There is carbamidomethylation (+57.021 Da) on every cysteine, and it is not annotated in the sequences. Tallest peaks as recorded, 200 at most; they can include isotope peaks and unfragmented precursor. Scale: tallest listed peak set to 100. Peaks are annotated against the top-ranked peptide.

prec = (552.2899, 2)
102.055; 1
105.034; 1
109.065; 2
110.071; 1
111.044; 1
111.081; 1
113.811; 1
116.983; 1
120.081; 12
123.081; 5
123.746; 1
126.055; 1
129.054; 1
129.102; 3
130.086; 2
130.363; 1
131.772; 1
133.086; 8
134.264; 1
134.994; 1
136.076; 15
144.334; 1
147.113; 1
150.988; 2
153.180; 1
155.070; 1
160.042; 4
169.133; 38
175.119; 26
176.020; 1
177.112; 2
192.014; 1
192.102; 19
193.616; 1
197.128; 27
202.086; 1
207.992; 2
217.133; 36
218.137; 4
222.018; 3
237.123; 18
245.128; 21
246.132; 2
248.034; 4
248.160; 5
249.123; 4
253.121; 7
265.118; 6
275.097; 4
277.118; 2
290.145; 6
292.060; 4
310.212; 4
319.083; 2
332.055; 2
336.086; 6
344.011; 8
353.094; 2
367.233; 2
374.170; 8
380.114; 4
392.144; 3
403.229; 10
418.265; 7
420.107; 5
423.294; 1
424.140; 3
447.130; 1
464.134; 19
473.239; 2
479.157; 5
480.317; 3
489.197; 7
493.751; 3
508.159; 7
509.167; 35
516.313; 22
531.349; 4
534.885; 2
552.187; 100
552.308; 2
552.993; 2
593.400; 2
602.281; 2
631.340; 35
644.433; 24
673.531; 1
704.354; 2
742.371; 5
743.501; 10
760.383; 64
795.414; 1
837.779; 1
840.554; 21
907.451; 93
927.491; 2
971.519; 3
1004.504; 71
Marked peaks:
175.119 → y1
290.145 → y2
403.229 → y3
516.313 → y4
631.340 → y5
760.383 → y6
907.451 → y7
1004.504 → y8
197.128 → b2
473.239 → b4
742.371 → y6-H2O
493.751 → y8-H2O++
169.133 → a2
217.133 → int(PF-CO)
245.128 → int(PF)
249.123 → int(FE-CO)
277.118 → int(FE)
374.170 → int(PFE)
392.144 → int(FED)
489.197 → int(PFED)
602.281 → int(PFEDI)
102.055 → imm(E)
120.081 → imm(F)
218.137 → int(PF-CO) isotope
246.132 → int(PF) isotope
Candidates: {"VPFEDIIDR": "99%"}
Modified residues: none
Molecular formula: C50H78N12O16
Calculated monoisotopic mass: 1102.5659 Da
Mass error: -0.6 ppm
Intensity explained: 54%
Measured neutral mass: 1102.565 Da
Order taken from the database: none

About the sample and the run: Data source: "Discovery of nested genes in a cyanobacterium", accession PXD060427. Sample from Synechocystis sp. PCC 6803. The study combined ribosome profiling and deep proteomics to identify nested genes in the cyanobacterium Synechocystis sp. PCC 6803. FLAG-tagged proteins, including nested-gene products and their host-gene products, with sfGFP-FLAG as control, were expressed from a rhamnose-inducible plasmid and subjected to anti-FLAG co-immunoprecipitation in triplicate. High-density culture, rhamnose induction 24 h, bead lysis, DDM solubilisation, anti-FLAG M2 co-IP, FLAG peptide elution; Lys-C/trypsin digestion, StageTip cleanup; EASY-nLC 1200 C18 36 min gradient, Q Exactive HF DDA top7 HCD. Conditions of this sample: strain: PCC 6803; material: cells; genotype: wild type with plasmid pVZ322S expressing Slr1079-3xFLAG; treatment: bait: Slr1079-3xFLAG; time: 24 h after rhamnose induction; medium: CD medium (high-density cultivation); extract: anti-FLAG co-immunoprecipitation eluate. Enzymatic digestion was performed using trypsin. The peptides were measured on Q Exactive HF. Fragment m/z values are singly charged equivalents where a charge could be assigned, and as recorded otherwise.